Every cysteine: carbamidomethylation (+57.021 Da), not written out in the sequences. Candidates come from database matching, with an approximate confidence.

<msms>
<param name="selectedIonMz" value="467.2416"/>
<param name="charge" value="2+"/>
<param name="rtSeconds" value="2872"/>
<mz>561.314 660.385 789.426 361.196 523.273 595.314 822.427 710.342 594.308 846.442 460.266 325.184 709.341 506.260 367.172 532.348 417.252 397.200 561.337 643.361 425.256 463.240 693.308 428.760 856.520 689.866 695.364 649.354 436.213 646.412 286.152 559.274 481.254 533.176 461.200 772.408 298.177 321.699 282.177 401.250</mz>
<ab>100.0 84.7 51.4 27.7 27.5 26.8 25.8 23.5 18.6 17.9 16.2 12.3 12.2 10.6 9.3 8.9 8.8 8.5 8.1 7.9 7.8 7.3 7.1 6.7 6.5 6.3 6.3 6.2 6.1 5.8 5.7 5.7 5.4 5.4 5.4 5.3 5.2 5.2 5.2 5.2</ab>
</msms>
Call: SGEVTVWR - confident
PTMs: none
Formula: C41H64N12O13
Precursor error: -3.1 ppm
Explained intensity: 51%
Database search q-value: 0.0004
Species: Schizosaccharomyces pombe
Order not shown by the fragments: W7-R8
Interpreted peaks: {"y2": 361.196, "y3": 460.266, "y4": 561.314, "y5": 660.385, "y6": 789.426, "y7": 846.442, "y5-NH3": 643.361, "y6-NH3": 772.408, "internal VW": 286.152}

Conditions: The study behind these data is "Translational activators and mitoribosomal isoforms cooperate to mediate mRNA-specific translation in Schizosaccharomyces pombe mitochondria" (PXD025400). The biological source of the sample is Schizosaccharomyces pombe 927. Experimental condition: material: mitochondria; extract: anti-cMyc immunoprecipitate. Proteins were subjected to digestion with trypsin. Acquisition was done on timsTOF Pro.